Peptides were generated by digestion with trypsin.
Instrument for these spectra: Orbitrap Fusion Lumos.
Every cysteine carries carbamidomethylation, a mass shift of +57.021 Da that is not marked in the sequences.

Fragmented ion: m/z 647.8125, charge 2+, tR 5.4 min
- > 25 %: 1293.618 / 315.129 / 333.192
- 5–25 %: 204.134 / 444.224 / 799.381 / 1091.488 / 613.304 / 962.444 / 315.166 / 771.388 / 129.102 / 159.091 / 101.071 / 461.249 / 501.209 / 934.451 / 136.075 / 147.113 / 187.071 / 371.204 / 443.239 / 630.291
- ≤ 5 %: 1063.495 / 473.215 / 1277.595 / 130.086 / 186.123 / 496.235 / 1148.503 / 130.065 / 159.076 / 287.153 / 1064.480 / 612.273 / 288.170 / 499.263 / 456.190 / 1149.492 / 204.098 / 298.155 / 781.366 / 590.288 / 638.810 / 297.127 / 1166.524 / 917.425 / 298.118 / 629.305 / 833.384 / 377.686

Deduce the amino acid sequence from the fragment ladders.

The precursor ion at m/z 647.8125 carries charge 2+, so its neutral mass is 1293.610 Da.

For the y series, read from the C-terminus and start from water plus a proton (19.018):
y1 147.113: +128.095 = K
y2 204.134: +57.021 = G
y4 496.235: +292.101 = possibly E + Y (order not shown)
End of the y ladder to MH+: 798.38 = an unread stretch

b series read N-terminus first; origin at a proton (1.007):
b? 371.204: +370.197 = an unread stretch
b? 499.263: +128.059 = Q
b? 613.304: +114.041 = N
b? 799.381: +186.077 = W
b? 962.444: +163.063 = Y
b? 1091.488: +129.044 = E
b? 1148.503: +57.015 = G
Going from the last b ion to the whole peptide (MH+ minus water): 128.10 = K

That gives {370.197}QNWYEGK; these steps do not settle the rest.

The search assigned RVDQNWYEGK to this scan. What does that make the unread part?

370.197 Da is RVD, whose residues add up to 370.196.
Peptide mass: 1293.610 Da (calculated).

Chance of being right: 99%
Fragment assignments: 101.071 immonium Q, 129.102 y(1)-H2O+, 130.086 y(1)-NH3+, 136.075 immonium Y, 147.113 y(1)+, 159.091 immonium W, 186.123 y(2)-H2O+, 204.134 y(2)+, 298.155 b(5)-H2O++, 315.166 y(3)-H2O+, 371.204 b(3)+, 473.215 b(7)-NH3++, 496.235 y(4)+, 499.263 b(4)+, 613.304 b(5)+, 638.810 p-H2O++, 771.388 a(6)+, 781.366 b(6)-H2O+, 799.381 b(6)+, 934.451 a(7)+, 962.444 b(7)+, 1063.495 a(8)+, 1091.488 b(8)+, 1148.503 b(9)+